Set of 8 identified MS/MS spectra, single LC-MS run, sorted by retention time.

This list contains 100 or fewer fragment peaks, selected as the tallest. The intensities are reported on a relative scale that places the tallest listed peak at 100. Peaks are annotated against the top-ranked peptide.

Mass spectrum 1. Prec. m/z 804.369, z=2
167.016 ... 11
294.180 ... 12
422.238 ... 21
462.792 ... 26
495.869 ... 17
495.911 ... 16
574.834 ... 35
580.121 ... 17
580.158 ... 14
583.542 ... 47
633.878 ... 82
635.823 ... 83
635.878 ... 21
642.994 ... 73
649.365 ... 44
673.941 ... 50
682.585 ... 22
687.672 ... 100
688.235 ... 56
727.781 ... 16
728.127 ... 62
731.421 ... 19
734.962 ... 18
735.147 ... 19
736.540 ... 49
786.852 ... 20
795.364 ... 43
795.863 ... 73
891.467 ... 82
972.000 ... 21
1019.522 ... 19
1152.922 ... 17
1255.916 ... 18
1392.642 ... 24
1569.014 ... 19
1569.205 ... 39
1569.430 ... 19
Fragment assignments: 294.180 y2; 422.238 y3; 649.365 y5; 795.364 prec-H2O²⁺; 795.863 prec-H2O²⁺ M+1; 891.467 y7; 1019.522 y8; 1392.642 y11
Best match: QSDEEQNQNIQFK
Match confidence: high, 99%
Close rivals: none in contention
PTMs: none | Intensity explained: 24% | From protein: Kinase (SS50377_18486, V6LCH9) | Residues: 670-682 | Taxon: Spironucleus salmonicida

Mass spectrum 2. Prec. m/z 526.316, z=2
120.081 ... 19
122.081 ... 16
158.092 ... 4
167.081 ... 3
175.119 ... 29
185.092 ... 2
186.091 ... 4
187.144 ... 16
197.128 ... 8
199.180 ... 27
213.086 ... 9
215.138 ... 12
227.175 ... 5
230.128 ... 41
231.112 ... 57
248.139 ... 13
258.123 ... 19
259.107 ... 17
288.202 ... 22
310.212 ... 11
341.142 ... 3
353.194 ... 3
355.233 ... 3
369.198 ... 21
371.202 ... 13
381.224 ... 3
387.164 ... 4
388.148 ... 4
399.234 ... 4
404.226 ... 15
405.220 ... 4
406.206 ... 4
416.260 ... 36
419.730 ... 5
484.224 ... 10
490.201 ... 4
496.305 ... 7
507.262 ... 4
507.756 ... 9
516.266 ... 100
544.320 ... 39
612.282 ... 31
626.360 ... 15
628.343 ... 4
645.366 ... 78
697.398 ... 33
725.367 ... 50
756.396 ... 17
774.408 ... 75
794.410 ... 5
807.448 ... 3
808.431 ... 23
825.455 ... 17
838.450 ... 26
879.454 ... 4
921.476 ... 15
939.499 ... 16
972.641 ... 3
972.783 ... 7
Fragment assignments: 199.180 a2; 227.175 b2; 353.194 y3-H2O; 355.233 b3; 371.202 y3; 404.226 y8-H2O²⁺; 626.360 y6; 697.398 y7; 807.448 y8-H2O; 808.431 y8-NH3; 825.455 y8
Best match: LLQAAALHSK
Match confidence: fairly high, 90%
Close rivals: none in contention
PTMs: none | Intensity explained: 15% | From protein: Uncharacterized protein (SS50377_14935, V6LL49) | Residues: 115-124 | Taxon: Spironucleus salmonicida
Apparently also in the isolation window: QFETQQLR (2+), giving 175.119 y1; 288.202 y2; 416.260 y3; 544.320 y4; 645.366 y5; 774.408 y6; 921.476 y7

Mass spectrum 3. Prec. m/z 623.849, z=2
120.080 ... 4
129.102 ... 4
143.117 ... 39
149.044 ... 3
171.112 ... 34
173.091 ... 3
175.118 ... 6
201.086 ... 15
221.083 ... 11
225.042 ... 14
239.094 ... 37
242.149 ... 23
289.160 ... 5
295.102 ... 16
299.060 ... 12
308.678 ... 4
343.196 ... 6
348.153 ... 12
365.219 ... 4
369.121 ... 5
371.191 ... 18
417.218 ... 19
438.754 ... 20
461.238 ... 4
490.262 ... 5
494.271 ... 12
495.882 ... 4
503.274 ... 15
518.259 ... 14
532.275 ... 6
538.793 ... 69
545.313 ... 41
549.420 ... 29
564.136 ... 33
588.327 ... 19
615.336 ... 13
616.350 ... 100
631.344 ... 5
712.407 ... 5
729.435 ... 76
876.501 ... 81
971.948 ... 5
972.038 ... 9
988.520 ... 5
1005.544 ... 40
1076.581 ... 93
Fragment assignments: 120.080 imm(F); 143.117 a2; 171.112 b2; 173.091 int. AE-CO; 175.118 y1; 201.086 int. AE; 242.149 b3; 289.160 y2; 308.678 y5²⁺; 343.196 a4; 348.153 int. AEF; 365.219 y6²⁺; 371.191 b4; 417.218 y3; 438.754 y7²⁺; 461.238 int. AEFL; 490.262 a5; 494.271 y8-H2O²⁺; 503.274 y8²⁺; 518.259 b5; 538.793 y9²⁺; 545.313 y4; 588.327 y10²⁺; 615.336 prec-NH3²⁺; 616.350 y5; 631.344 b6; 712.407 y6-NH3; 729.435 y6; 876.501 y7; 988.520 y8-NH3; 1005.544 y8; 1076.581 y9
Best match: AVAEFLAKQNR
Match confidence: high, 99%
Close rivals: none in contention
PTMs: none | Intensity explained: 81% | From protein: Pyruvate-flavodoxin oxidoreductase 3 (SS50377_15961, K7REL0) | Residues: 1138-1148 | Taxon: Spironucleus salmonicida

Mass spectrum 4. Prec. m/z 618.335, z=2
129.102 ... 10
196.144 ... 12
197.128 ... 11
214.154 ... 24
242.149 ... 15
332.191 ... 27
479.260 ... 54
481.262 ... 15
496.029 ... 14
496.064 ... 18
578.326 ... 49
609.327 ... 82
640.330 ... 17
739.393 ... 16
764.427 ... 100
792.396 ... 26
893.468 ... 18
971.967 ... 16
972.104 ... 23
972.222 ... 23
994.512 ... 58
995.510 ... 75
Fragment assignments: 129.102 y1-H2O; 214.154 a2; 242.149 b2; 332.191 y3; 479.260 y4; 578.326 y5; 609.327 prec-H2O²⁺; 640.330 b6-H2O; 739.393 b7-H2O; 764.427 y7; 893.468 y8; 994.512 y9
Best match: QLTESVVFGQK
Match confidence: high, 99%
Close rivals: none in contention
PTMs: none | Intensity explained: 67% | From protein: Uncharacterized protein (SS50377_13529, V6LPB1) | Residues: 990-1000 | Taxon: Spironucleus salmonicida

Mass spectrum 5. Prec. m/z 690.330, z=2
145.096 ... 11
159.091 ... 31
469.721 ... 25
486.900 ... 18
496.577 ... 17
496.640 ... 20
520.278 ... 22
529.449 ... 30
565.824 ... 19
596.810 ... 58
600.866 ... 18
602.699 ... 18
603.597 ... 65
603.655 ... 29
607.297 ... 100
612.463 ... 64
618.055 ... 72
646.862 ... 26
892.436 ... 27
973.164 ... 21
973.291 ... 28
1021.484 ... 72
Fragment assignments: 145.096 a2; 159.091 imm(W); 520.278 y4; 892.436 y8; 1021.484 y9
Best match: TAWEDSAVLMEK
Match confidence: fairly high, 90%
Close rivals: none in contention
PTMs: none | Intensity explained: 21%

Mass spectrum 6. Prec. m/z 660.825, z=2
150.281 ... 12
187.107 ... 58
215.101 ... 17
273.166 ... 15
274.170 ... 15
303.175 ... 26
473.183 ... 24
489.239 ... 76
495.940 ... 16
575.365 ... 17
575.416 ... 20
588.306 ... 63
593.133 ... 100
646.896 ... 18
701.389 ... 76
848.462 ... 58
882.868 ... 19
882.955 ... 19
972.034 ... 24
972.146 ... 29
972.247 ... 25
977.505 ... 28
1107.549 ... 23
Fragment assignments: 187.107 a2; 215.101 b2; 303.175 y2; 473.183 b4; 489.239 y4; 588.306 y5; 701.389 y6; 848.462 y7; 977.505 y8
Best match: DVEEFLVGEQR
Match confidence: high, 99%
Close rivals: none in contention
PTMs: none | Intensity explained: 55% | From protein: Pyruvate-flavodoxin oxidoreductase 2 (SS50377_18347, K7R5F6) | Residues: 1112-1122 | Taxon: Spironucleus salmonicida

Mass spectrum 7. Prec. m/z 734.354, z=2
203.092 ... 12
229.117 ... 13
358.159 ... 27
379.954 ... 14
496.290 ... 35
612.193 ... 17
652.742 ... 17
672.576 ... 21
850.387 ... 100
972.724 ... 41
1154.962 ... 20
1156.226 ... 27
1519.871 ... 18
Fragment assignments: 229.117 b2; 358.159 b3; 850.387 y7
Best match: LDEFIPEFDSQK
Match confidence: fairly high, 90%
Close rivals: none in contention
PTMs: none | Intensity explained: 39%

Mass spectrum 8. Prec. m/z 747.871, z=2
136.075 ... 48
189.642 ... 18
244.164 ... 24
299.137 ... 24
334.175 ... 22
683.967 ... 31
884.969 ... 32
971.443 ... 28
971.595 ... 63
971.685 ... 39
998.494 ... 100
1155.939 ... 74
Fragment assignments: 136.075 imm(Y); 244.164 y2; 334.175 b3; 998.494 y8
Best match: GIYYMSPYYLPK
Match confidence: fairly high, 90%
Close rivals: none in contention
PTMs: none | Intensity explained: 39% | From protein: Uncharacterized protein (SS50377_17737, V6LPP6) | Residues: 1203-1214 | Taxon: Spironucleus salmonicida

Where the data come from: Origin (species): Spironucleus salmonicida. Protein digestion was performed with trypsin. Instrument | Orbitrap Fusion Lumos.